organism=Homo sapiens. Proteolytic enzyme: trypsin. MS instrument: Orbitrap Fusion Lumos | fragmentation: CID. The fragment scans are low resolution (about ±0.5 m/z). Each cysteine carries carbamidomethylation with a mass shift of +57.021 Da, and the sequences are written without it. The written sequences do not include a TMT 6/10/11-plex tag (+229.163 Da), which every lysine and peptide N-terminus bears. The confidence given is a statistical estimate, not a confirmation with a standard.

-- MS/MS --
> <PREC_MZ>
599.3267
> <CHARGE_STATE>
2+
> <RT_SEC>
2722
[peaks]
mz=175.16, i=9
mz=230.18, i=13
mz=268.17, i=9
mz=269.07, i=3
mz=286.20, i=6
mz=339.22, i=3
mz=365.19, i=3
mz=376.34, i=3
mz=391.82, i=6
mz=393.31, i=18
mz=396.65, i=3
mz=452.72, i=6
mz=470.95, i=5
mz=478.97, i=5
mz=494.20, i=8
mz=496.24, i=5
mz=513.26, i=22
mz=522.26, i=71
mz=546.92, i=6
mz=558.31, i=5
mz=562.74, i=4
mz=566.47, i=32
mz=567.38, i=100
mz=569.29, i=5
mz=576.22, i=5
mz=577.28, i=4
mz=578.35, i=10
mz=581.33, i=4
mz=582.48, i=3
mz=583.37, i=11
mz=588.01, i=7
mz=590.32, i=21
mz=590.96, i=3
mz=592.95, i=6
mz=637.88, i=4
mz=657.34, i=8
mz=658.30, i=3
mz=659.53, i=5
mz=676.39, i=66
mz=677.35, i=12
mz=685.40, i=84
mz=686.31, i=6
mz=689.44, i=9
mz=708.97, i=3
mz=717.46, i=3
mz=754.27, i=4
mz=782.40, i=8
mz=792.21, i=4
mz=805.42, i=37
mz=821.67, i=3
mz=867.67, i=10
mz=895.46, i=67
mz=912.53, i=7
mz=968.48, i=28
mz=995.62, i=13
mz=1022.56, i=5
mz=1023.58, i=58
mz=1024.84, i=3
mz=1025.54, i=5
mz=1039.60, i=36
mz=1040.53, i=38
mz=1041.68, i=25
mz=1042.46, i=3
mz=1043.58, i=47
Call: YEYPIQR
ID confidence: almost certain, 99%
PTMs: only the fixed ones; Chemical formula: C53[13C]4H85N12[15N]O15; Calculated mass: 1196.6393 Da; Intensity explained: 51%; From protein: Dynein axonemal assembly factor 10 (DNAAF10, Q96MX6); Residues: 289-295; Protein's organism: Homo sapiens; Neutral mass: 1196.639 Da; Order taken from the database: none
Peaks accounted for: y1 = 175.16, y2-NH3 = 286.20, a1 = 365.19, b1 = 393.31, a2 = 494.20, y4-NH3 = 496.24, y4 = 513.26, b2 = 522.26, parent-H2O++ = 590.32, a3 = 657.34, y5 = 676.39, y5 13C = 677.35, b3 = 685.40, b3 13C = 686.31, b4 = 782.40, y6 = 805.42, b5 = 895.46, a6 = 995.62, b6 = 1023.58